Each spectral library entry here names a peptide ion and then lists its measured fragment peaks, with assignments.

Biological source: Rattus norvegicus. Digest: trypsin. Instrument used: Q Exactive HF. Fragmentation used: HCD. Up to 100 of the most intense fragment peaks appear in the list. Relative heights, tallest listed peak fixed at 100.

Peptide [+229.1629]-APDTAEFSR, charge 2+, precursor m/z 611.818
101.0705 4.8
102.0547 6.7 = imm E
110.0718 32.6
112.0873 8.2 = imm R-NH3
116.0701 3.5
120.0811 22.6 = imm F
136.0748 7.1
157.1317 3.9
158.0927 13.0 = y1-NH3
173.0903 4.7
173.1481 6.3
175.1192 48.6 = y1
175.1545 6.2
185.0901 3.7
188.1581 5.0
216.6150 5.3
216.6530 9.4
218.1592 7.9
218.1816 4.8
230.1703 100.0 = whole tag
245.1257 10.3 = y2-NH3
248.1810 27.8
262.1490 4.1 = y2
273.2124 38.9 = a1
301.2076 64.9 = b1
302.2071 6.3
331.2159 3.9
334.1821 3.3
343.2534 8.0
344.2091 6.7
355.0664 5.3
357.0682 9.1
376.2759 21.8
392.1881 6.1 = y3-NH3
400.2193 8.7
400.7124 5.1
409.2195 21.7 = y3
410.2179 3.5
429.2579 6.3
453.2711 6.0
458.7741 4.9
461.7141 4.0 = y8++
469.2632 4.7
477.3174 7.4
481.2664 5.4
482.2812 8.2
513.2853 36.1 = b3
528.3284 6.4
528.7794 5.5
548.8350 6.9
573.3219 3.5
580.3354 7.0
580.7980 14.5
581.3271 14.8
581.8174 6.7
584.3719 4.3
590.3109 7.0
595.3455 9.0
596.3211 4.0 = b4-H2O
597.3177 6.6
602.8144 14.0 = precursor-H2O++
603.3152 14.8 = precursor-H2O++ isotope
604.3479 10.4
604.8292 5.3
605.6606 3.4
605.9943 4.7
606.3279 4.3
609.2917 4.1 = y5
613.8323 5.3
614.3262 6.4 = b4
657.3682 4.8
676.8608 5.0
685.3690 14.7 = b5
710.3475 46.6 = y6
738.3710 4.9
743.4424 3.6
745.3850 4.3
762.3884 3.5
777.4273 4.8
786.4048 6.2
814.4180 35.6 = b6
816.4094 5.3
829.9077 5.0
837.9294 5.8
838.4456 15.3
838.9479 21.1
840.9324 4.0
922.4267 55.2 = y8
924.4230 7.7
961.4622 7.7
978.4852 6.6
993.4551 8.4
994.4320 4.1
1020.5162 4.0
1048.4803 7.4
1049.4987 4.1
1050.4808 4.3
1064.5105 10.6
1065.5009 29.8
1069.5486 12.1
Confidence: almost certain